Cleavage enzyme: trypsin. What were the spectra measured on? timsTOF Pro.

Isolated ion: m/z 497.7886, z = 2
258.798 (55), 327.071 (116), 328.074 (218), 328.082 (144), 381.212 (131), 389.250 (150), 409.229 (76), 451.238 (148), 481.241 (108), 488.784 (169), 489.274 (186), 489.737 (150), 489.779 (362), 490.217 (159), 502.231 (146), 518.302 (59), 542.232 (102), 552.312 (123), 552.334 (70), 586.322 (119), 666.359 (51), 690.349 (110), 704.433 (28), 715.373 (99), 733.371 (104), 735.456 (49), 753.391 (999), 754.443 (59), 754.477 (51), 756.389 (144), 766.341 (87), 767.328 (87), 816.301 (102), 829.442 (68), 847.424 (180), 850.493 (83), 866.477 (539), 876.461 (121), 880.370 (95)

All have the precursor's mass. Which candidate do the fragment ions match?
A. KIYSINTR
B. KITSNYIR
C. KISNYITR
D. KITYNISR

Selected: C, KISNYITR.

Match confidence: almost certain
Fragment matches:
389.250	y3
552.312	y4
666.359	y5
753.391	y6
866.477	y7
488.784	p-H2O++
489.274	p-NH3++